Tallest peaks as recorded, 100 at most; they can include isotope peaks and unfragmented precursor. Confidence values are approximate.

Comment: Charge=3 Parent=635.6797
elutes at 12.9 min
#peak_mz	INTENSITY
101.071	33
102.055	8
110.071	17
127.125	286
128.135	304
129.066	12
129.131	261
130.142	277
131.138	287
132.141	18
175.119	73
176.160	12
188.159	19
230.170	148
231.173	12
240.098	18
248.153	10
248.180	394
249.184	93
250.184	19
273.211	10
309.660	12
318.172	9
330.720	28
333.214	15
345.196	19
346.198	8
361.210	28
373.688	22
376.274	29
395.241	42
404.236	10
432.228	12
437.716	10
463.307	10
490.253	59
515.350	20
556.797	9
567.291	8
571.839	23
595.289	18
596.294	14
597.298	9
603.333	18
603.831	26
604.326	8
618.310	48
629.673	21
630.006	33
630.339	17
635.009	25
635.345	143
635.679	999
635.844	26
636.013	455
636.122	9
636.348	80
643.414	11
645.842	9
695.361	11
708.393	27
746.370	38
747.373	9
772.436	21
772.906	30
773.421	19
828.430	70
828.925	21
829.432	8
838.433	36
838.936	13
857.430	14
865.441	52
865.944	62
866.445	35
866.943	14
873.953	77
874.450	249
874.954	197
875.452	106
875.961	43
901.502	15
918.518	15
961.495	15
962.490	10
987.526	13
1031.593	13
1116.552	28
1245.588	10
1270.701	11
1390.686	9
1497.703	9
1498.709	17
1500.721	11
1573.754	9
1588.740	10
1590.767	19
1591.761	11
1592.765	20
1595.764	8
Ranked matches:
#1 [TMT6plex]-MEQQQLEEQK[TMT6plex]R 0.99
Mods: a TMT 6/10/11-plex tag on the N-terminus and a TMT 6/10/11-plex tag on K10; Error: -1.0 ppm; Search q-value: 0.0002; Protein match: Proliferation-associated SNF2-like protein (HELLS, A0A8V0ZLT5); Organism: Gallus gallus; Observed mass: 1904.017 Da; Residues the ladder does not order: Q9-K10
Labelled peaks:
  175.119 y1
  330.720 y3^2
  395.241 y4^2
  918.518 y5
  1031.593 y6
  708.393 y9^2
  772.906 y10^2
  361.210 b1
  490.253 b2
  618.310 b3
  746.370 b4
  1116.552 b7
  1245.588 b8
  515.350 y2-NH3
  643.414 y3-NH3
  1270.701 y8-NH3
  333.214 a1
  629.673 precursor-H2O^3
  630.006 precursor-NH3^3
  635.679 precursor^3
  101.071 immonium Q
  102.055 immonium E
  230.170 cleaved tag
  127.125 reporter
  128.135 reporter
  129.131 reporter
  130.142 reporter
  131.138 reporter
  132.141 reporter isotope
  231.173 cleaved tag isotope
  630.339 precursor-NH3^3 isotope
  636.013 precursor^3 isotope
  636.348 precursor^3 2nd isotope
  747.373 b4 isotope

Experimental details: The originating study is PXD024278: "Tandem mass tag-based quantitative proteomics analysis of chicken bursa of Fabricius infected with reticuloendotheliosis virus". Organism: Gallus gallus. The digesting enzyme was trypsin. MS2 spectra: HCD, acquired on Q Exactive Plus.